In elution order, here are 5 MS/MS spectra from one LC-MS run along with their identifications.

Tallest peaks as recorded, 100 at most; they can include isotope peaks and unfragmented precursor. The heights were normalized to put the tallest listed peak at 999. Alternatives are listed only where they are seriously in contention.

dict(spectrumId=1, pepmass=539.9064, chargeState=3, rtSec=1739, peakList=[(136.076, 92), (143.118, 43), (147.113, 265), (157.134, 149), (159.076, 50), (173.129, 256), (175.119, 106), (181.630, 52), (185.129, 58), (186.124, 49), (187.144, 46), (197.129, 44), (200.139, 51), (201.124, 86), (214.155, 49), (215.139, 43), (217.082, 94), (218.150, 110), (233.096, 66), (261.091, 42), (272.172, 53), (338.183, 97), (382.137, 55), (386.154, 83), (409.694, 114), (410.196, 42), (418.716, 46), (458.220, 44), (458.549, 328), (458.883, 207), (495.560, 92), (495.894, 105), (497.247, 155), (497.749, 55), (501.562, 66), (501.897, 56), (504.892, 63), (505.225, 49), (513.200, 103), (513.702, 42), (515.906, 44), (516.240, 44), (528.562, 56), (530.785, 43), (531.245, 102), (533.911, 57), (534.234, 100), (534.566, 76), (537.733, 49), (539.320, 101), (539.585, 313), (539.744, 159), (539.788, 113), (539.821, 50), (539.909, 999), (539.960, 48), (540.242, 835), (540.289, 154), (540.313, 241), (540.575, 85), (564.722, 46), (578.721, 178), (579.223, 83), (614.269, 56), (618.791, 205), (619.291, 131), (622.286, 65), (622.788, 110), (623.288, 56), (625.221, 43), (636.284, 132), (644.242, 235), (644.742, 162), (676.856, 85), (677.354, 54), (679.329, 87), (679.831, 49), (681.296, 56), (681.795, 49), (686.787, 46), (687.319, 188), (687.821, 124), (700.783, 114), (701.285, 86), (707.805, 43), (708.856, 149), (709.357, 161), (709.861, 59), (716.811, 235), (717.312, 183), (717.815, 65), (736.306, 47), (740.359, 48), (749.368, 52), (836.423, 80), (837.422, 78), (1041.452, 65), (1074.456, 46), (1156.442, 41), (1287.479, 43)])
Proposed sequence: DEHNEERDMMLAK, 0.99
Calculated monoisotopic mass: 1616.6923 Da
Explained intensity: 49%
Cleavages seen: 9 of 12
Measured neutral mass: 1616.697 Da
Ion assignments: 539.909 parent+++, 540.242 parent+++ iso1, 458.549 y11+++, 147.113 y1, 644.242 b10++, 458.883 y11+++ iso1, 618.791 y10++, 687.319 y11++, 578.721 b9++, 644.742 b10++ iso1, 497.247 y8++, 619.291 y10++ iso1, 687.821 y11++ iso1, 700.783 b11++, 218.150 y2, 513.200 b8++, 534.234 parent-NH3+++, 217.082 a2, 201.124 y2-NH3, 701.285 b11++ iso1, 540.575 parent+++ iso2, 579.223 b9++ iso1, 534.566 parent-NH3+++ iso1, 501.562 y12+++, 501.897 y12+++ iso1, 382.137 b3, 497.749 y8++ iso1, 200.139 y2-H2O, 736.306 b12++, 625.221 b5, 1287.479 b10, 513.702 b8++ iso1, 1156.442 b9

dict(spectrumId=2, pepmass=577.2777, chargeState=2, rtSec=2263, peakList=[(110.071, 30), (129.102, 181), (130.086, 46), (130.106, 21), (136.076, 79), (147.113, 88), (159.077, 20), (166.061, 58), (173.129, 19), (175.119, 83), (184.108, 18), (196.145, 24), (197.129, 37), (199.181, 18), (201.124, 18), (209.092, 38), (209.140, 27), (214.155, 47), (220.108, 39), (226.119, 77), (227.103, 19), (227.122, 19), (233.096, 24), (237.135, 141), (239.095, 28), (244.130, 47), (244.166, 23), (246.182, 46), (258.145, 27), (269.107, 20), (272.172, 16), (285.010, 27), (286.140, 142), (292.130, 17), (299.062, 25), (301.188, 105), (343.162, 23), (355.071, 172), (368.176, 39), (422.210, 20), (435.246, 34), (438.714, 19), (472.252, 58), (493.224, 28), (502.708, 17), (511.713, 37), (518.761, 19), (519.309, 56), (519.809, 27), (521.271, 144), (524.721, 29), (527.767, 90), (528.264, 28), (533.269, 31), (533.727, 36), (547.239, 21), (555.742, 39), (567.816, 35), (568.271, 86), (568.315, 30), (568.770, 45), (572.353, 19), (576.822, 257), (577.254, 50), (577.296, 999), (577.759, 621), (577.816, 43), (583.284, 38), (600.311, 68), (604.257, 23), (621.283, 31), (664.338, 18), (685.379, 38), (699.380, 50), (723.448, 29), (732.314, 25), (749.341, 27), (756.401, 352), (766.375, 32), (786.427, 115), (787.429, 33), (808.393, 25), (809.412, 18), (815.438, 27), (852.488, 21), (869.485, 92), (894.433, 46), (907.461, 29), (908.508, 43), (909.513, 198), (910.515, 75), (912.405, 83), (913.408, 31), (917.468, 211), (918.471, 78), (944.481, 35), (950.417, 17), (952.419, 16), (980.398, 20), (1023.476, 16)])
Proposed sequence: QIYQQC[Carbamidomethyl]WK, 0.90
Calculated monoisotopic mass: 1152.5386 Da
Explained intensity: 13%
Cleavages seen: 5 of 7
Measured neutral mass: 1152.541 Da
Ion assignments: 129.102 y1-H2O, 147.113 y1, 568.271 parent-H2O++, 912.405 y6, 136.076 immonium Y, 214.155 a2, 130.086 y1-NH3, 568.770 parent-H2O++ iso1, 533.269 b4, 913.408 y6 iso1, 621.283 y4, 493.224 y3, 749.341 y5, 732.314 y5-NH3, 604.257 y4-NH3, 130.106 y1-H2O iso1
Probable second peptide in the scan: MEQDEYALR, charge 2, m/z 577.76; its peaks: 175.119 y1, 766.375 y6, 894.433 y7, 980.398 b8, 1023.476 y8

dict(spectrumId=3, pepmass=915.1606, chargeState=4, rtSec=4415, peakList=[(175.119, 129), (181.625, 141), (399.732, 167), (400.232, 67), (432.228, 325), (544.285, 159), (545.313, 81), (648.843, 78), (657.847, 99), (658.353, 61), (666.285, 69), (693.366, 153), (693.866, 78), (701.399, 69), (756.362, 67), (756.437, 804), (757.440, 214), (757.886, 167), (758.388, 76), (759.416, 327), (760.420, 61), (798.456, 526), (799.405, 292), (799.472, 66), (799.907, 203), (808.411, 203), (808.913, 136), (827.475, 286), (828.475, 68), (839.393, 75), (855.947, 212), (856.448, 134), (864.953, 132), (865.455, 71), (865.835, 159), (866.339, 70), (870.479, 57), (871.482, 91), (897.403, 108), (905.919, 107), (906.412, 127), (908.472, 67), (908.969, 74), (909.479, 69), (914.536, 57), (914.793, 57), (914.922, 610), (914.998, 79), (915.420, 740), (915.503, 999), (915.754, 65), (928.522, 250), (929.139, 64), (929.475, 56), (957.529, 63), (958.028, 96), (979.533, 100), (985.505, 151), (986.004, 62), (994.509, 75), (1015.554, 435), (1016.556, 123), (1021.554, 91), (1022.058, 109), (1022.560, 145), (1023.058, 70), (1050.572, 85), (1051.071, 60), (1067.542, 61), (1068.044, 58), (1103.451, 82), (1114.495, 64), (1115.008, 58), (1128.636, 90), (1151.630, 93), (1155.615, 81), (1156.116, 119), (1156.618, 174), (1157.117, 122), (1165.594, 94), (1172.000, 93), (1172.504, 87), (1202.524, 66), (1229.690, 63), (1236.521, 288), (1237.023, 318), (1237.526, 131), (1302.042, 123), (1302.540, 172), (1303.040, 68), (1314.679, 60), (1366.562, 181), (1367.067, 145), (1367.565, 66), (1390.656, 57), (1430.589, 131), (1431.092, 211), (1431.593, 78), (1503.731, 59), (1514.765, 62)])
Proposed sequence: KSGTPEEDDSGVEVYYREGEDEMEQPGVLPMGK, 0.90
Calculated monoisotopic mass: 3656.6134 Da
Explained intensity: 24%
Cleavages seen: 12 of 32
Measured neutral mass: 3656.613 Da
Ion assignments: 798.456 y8, 432.228 y4, 1237.023 b22++ iso1, 1236.521 b22++, 1431.092 b25++ iso1, 1366.562 b24++, 1302.540 b23++ iso1, 399.732 y8++, 1367.067 b24++ iso1, 1237.526 b22++ iso2, 1430.589 b25++, 1302.042 b23++, 1172.000 b21++, 1172.504 b21++ iso1, 1103.451 b11, 545.313 y5, 1431.593 b25++ iso2, 666.285 b13++, 701.399 y7, 1303.040 b23++ iso2, 400.232 y8++ iso1, 1367.565 b24++ iso2, 1202.524 b12, 1114.495 b20++

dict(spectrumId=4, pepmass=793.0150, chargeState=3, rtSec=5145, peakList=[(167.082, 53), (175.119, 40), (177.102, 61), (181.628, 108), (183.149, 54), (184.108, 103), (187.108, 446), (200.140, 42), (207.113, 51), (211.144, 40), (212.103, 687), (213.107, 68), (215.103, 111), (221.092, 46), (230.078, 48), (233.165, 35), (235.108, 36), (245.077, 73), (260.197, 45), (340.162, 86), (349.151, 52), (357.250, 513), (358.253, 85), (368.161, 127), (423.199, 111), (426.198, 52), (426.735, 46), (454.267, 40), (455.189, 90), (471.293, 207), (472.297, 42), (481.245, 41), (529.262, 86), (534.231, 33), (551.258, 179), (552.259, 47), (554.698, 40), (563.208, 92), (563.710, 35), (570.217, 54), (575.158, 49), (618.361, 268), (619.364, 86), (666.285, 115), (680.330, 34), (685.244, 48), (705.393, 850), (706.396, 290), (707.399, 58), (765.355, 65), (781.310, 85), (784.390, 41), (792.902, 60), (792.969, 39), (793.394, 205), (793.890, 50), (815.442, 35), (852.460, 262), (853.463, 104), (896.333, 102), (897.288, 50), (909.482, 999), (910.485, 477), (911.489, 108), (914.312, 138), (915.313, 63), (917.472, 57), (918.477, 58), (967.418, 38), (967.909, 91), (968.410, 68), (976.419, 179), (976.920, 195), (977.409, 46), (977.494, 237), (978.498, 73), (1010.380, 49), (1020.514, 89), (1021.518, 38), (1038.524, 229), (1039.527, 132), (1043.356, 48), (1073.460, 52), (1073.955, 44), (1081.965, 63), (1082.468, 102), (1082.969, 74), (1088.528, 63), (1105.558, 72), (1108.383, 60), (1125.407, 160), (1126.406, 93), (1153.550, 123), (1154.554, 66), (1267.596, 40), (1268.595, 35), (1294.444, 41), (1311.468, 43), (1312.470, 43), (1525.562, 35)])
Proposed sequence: DVPNPNQDDDNDEGFSFNPLK, 0.99
Calculated monoisotopic mass: 2376.0142 Da
Explained intensity: 75%
Cleavages seen: 13 of 20
Measured neutral mass: 2376.023 Da
Ion assignments: 909.482 y8, 705.393 y6, 212.103 internal-PN, 357.250 y3, 910.485 y8 iso1, 187.108 a2, 706.396 y6 iso1, 618.361 y5, 852.460 y7, 1038.524 y9, 471.293 y4, 976.920 y17++ iso1, 551.258 internal-PNPNQ, 976.419 y17++, 1039.527 y9 iso1, 1153.550 y10, 666.285 internal-PNPNQD, 215.103 b2, 423.199 internal-PNPN, 911.489 y8 iso2, 853.463 y7 iso1, 184.108 internal-PN-CO, 1082.468 y19++ iso1, 967.909 y17-NH3++, 455.189 internal-PNQD, 1020.514 y9-H2O, 619.364 y5 iso1, 340.162 internal-PNQ, 358.253 y3 iso1, 1082.969 y19++ iso2, 245.077 internal-DE, 213.107 internal-PN iso1, 968.410 y17-NH3++ iso1, 1154.554 y10 iso1, 765.355 b7, 1081.965 y19++, 707.399 y6 iso2, 570.217 internal-PNQDD, 183.149 internal-PL-CO, 349.151 internal-SFN, 426.198 b4, 1073.460 y19-NH3++, 207.113 internal-FS-CO, 685.244 internal-PNQDDD, 230.078 internal-DN, 552.259 internal-PNPNQ iso1, 426.735 y7++, 260.197 y2, 1073.955 y19-NH3++ iso1, 472.297 y4 iso1, 1267.596 y11, 454.267 y4-NH3, 211.144 internal-PL, 1021.518 y9-H2O iso1, 967.418 y17-H2O++, 235.108 internal-FS, 1525.562 b14, 1268.595 y11 iso1

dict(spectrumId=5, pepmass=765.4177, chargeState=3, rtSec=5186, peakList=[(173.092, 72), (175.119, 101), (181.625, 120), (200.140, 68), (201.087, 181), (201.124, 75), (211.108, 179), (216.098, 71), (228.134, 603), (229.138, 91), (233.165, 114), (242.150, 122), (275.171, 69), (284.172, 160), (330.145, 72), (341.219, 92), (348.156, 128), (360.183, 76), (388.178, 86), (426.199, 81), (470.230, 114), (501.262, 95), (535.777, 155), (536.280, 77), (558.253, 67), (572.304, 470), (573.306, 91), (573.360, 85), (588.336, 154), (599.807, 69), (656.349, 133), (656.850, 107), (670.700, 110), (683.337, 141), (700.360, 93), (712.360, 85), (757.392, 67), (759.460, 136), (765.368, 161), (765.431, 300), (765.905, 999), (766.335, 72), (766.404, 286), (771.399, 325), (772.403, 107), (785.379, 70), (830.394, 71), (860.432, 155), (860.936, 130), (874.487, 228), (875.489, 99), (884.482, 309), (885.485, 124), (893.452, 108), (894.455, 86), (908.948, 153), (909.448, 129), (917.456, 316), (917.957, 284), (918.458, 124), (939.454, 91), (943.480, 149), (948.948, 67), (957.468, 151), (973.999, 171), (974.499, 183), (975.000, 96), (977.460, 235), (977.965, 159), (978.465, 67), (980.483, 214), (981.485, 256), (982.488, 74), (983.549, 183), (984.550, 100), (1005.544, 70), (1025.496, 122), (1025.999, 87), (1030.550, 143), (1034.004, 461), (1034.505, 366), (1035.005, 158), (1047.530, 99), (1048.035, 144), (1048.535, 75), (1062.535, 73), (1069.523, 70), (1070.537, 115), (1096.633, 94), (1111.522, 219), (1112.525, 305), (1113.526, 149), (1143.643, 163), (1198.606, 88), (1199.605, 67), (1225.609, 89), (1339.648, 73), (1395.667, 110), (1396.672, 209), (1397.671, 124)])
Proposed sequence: QLEANGVTSGIQLVLAQPAEQK, 0.98
Calculated monoisotopic mass: 2293.2278 Da
Explained intensity: 19%
Cleavages seen: 11 of 21
Measured neutral mass: 2293.231 Da
Ion assignments: 572.304 y5, 771.399 y7, 884.482 y8, 983.549 y9, 957.468 b10, 683.337 y6-NH3, 885.485 y8 iso1, 242.150 b2, 1070.537 b11, 772.403 y7 iso1, 984.550 y9 iso1, 1096.633 y10, 700.360 y6, 573.306 y5 iso1, 939.454 b10-H2O, 1198.606 b12, 712.360 b7, 426.199 internal-QPAE, 275.171 y2, 1199.605 b12 iso1
Probable second peptide in the scan: VQLGGSDQLGNIMSGYEFIHK, charge 3, m/z 765.05; its peaks: 228.134 b2, 284.172 y2, 341.219 b3, 785.379 b8, 893.452 y7, 980.483 y8, 1069.523 b11, 1111.522 y9, 1395.667 y12

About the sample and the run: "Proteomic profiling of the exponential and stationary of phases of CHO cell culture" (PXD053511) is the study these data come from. This one is from Cricetulus griseus. Sample conditions: strain: CHO-K1GS (non-antibody producing); material: cell pellet; medium: CD FortiCHO with 4 mM L-glutamine; treatment: cycloheximide before harvest; dose: 100 µg/ml for 5 min; time: 96 h (exponential phase). The digest was prepared with trypsin. Measured on Orbitrap Eclipse (HCD).